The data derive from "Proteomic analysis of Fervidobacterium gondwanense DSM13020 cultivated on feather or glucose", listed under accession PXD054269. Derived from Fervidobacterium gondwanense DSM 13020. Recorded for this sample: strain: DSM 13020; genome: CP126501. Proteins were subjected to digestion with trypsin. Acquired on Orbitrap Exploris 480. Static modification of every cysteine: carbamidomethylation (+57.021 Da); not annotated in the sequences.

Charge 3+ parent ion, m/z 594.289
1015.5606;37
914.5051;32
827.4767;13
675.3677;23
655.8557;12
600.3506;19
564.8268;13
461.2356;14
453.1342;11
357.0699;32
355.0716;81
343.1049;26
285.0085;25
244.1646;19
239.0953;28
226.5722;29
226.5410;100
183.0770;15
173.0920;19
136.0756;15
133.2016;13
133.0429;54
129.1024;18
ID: EACEYITSNINNKPK
Match probability: 0.90
Not ruled out: none
Formula: C75H121N21O27S | Intensity explained: 43% | Backbone bonds with an ion: 6 of 14 | Protein match: Purine nucleoside phosphorylase (SAMN02745226_00681, A0A1M7SAX8) | Location: 7-21 | Stretches of unproven order: E1-Y5, N9-I10, N11-K13, P14-K15
Ion assignments:
133.04	C(cam) immonium
1015.56	y9+
914.51	y8+
343.10	b3-H2O+
173.09	a2+
600.35	y5+
244.16	y2+
129.10	y1-H2O+
183.08	b2-H2O+
136.08	Y immonium
564.83	y10++
827.48	y7+